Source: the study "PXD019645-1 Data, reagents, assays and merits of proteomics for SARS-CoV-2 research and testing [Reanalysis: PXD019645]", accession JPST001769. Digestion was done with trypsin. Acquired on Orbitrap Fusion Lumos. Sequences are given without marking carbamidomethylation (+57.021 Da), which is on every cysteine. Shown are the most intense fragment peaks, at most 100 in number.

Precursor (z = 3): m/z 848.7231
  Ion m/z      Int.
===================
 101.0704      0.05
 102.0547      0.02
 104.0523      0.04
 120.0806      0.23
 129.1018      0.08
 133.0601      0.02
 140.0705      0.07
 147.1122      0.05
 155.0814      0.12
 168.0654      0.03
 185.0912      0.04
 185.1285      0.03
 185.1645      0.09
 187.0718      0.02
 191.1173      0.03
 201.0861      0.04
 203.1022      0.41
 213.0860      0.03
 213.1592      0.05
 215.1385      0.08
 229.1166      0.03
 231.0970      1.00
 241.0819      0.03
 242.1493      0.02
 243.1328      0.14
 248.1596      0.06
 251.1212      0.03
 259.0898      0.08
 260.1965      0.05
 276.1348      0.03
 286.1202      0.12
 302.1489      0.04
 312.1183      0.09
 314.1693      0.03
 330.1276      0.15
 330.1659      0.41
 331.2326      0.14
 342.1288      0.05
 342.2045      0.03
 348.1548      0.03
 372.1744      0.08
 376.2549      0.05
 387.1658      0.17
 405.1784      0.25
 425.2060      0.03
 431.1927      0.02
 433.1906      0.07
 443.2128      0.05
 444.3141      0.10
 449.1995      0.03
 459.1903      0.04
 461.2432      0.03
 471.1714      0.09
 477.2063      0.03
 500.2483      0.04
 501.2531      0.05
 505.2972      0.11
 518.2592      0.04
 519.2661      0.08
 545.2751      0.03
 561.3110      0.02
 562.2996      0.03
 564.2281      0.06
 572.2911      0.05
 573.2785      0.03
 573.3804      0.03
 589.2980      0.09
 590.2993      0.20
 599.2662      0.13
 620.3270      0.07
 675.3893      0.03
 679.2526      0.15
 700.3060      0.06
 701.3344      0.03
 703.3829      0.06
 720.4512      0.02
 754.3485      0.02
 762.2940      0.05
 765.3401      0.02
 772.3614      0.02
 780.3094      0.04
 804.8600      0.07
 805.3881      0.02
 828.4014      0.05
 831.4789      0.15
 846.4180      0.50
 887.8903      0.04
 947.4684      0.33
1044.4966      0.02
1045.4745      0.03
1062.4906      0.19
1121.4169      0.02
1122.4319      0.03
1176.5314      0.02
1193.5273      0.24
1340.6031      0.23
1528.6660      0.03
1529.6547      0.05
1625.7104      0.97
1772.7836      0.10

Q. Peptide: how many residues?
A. Residues: 22.

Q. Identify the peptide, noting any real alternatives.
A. TEVIEEAFPGMFMDTPEDEKTK
P(correct): 99%

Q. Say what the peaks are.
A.
- E immonium, 102.0547
- M immonium, 104.0523
- F immonium, 120.0806
- y1-H2O, 129.1018
- y1, 147.1122
- int. PG, 155.0814
- int. VI-CO, 185.1645
- int. EA, 201.0861
- a2, 203.1022
- b2-H2O, 213.0860
- int. VI, 213.1592
- int. IE-CO, 215.1385
- int. EV, 229.1166
- b2, 231.0970
- int. EE-H2O, 241.0819
- int. IE, 243.1328
- y2, 248.1596
- int. EE, 259.0898
- int. PGM, 286.1202
- y5-NH3 2+, 302.1489
- int. EEA-H2O, 312.1183
- int. EEA, 330.1276
- b3, 330.1659
- int. PED, 342.1288
- int. EVI, 342.2045
- int. EAF, 348.1548
- int. IEE, 372.1744
- y3, 376.2549
- int. FPGM, 433.1906
- int. IEEA, 443.2128
- int. PEDE, 471.1714
- y4, 505.2972
- int. PGMFM, 564.2281
- b5, 572.2911
- int. PEDEK, 599.2662
- y5, 620.3270
- int. PGMFMD, 679.2526
- b6, 701.3344
- b7, 772.3614
- y7-H2O, 828.4014
- y7, 846.4180
- y8, 947.4684
- y9-NH3, 1045.4745
- y9, 1062.4906
- y10, 1193.5273
- y11, 1340.6031
- y13, 1528.6660
- y14, 1625.7104
- y15, 1772.7836

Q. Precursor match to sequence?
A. Theoretical m/z 848.7222; mass error +1.1 ppm.

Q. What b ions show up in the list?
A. b2, b3, b5, b6 and b7.

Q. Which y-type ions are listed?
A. y1, y2, y3, y4, y5, y7, y8, y9, y10, y11, y13, y14 and y15.

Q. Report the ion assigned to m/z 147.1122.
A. m/z 147.1122 = y1; the last residue (K), charge 1+.